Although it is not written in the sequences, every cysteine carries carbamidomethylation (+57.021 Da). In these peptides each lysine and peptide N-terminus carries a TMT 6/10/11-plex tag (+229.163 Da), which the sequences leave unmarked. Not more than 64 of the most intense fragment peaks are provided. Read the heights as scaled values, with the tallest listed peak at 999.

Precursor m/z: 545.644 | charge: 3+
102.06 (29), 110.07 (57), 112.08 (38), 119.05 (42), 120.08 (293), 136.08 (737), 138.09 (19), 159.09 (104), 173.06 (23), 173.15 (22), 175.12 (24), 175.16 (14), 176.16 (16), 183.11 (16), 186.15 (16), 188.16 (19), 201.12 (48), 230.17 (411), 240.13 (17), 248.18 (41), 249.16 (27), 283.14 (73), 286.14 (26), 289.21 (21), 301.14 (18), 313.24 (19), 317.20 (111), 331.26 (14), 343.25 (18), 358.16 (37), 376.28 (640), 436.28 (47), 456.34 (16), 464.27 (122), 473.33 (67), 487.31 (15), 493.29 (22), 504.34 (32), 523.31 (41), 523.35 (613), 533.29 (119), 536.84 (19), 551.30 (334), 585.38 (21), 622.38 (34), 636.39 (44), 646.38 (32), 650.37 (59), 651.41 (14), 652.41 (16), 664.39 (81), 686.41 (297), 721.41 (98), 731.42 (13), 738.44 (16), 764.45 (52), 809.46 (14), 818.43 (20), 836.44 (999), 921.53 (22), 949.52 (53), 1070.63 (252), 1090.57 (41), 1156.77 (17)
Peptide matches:
1. SFSLGDIYFK (confidence 0.99)
Elemental formula: C73[13C]8H121N13[15N]2O20 | Calculated monoisotopic mass: 1633.9121 Da | Bonds covered: 9 of 9 | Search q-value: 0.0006 | Species: Homo sapiens | Measured neutral mass: 1633.910 Da
Fragment matches: {"120.08": "imm(F)", "136.08": "imm(Y)", "173.06": "internal GD", "183.11": "internal SL-H2O", "201.12": "internal SL", "230.17": "whole tag", "286.14": "internal LGD", "289.21": "a1", "317.20": "b1", "376.28": "y1", "436.28": "a2", "464.27": "b2", "523.31": "a3", "523.35": "y2", "533.29": "b3-H2O", "551.30": "b3", "636.39": "a4", "646.38": "b4-H2O", "664.39": "b4", "686.41": "y3", "721.41": "b5", "818.43": "b6-H2O", "836.44": "b6", "921.53": "a7", "949.52": "b7"}

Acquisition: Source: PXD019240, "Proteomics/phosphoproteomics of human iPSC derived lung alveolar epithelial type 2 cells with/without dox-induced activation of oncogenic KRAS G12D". This sample is of Homo sapiens origin. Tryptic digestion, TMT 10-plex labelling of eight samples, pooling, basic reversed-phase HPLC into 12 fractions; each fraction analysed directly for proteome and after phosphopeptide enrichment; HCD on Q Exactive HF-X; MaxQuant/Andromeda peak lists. The sample: strain: iPSC line with NKX2-1 GFP and SFTPC tdTomato reporters; material: iPSC-derived alveolar epithelial type 2 cells; genotype: doxycycline-inducible KRAS G12D in AAVS1; extract: whole proteome; tmt mix: doxycycline vs vehicle. The peptides result from digestion with trypsin. Spectra from Q Exactive HF-X. Fragment m/z values are singly charged equivalents where a charge could be assigned, and as recorded otherwise.